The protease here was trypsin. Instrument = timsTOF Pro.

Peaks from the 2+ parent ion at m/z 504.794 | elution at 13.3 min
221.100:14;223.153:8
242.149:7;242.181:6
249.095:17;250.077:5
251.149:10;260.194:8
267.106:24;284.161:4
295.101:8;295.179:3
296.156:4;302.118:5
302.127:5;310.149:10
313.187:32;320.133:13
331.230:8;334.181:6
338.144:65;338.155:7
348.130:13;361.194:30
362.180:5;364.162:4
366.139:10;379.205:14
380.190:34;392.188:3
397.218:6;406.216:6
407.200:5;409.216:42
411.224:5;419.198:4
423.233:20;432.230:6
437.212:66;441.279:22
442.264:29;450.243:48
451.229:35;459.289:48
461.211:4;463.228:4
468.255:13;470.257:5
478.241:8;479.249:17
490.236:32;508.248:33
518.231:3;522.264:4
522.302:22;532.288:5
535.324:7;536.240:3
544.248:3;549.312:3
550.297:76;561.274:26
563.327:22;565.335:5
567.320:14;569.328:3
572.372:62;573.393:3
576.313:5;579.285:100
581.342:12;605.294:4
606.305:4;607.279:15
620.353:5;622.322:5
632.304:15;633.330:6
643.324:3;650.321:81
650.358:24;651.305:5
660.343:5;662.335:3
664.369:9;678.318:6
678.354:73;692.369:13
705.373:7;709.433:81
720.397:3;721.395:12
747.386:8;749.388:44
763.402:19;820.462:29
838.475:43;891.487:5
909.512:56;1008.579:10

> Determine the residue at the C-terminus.
Lysine, symbol K.

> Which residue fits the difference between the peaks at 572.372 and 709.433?
The difference is 137.061, which corresponds to histidine (H), residue mass 137.059.

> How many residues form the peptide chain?
Residues: 9.

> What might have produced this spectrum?
* VAEHIQALK (prob. 0.99)

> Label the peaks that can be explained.
y2 (260.19) | y3 (331.23) | y4 (459.29) | y5 (572.37) | y6 (709.43) | y7 (838.48) | y8 (909.51) | b4 (437.21) | b5 (550.30) | b6 (678.35) | b7 (749.39) | y4-H2O (441.28) | y4-NH3 (442.26) | y7-H2O (820.46) | y7-NH3^2 (411.22) | y8-H2O (891.49) | b4-H2O (419.20) | b5-H2O (532.29) | b6-H2O (660.34) | b8-NH3^2 (423.23) | a4 (409.22) | a5 (522.30) | a6 (650.36) | a7 (721.40) | prec (1008.58) | internal IQA (313.19) | internal AEH-H2O (320.13) | internal AEH (338.14) | internal EHI-H2O (362.18) | internal HIQ (379.21) | internal EHI (380.19) | internal HIQA (450.24) | internal AEHI (451.23) | internal EHIQ (508.25)

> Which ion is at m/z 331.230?
m/z 331.230 is y3: the last 3 residues (ALK), charge 1+.

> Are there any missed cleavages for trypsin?
No missed cleavages.

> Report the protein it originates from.
Apolipoprotein A-I-2-like (LOC113115452, A0A6P6R1R5, Carassius auratus), residues 190 to 198 (other genes whose proteins hold it: 1).

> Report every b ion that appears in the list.
b4, b5, b6 and b7.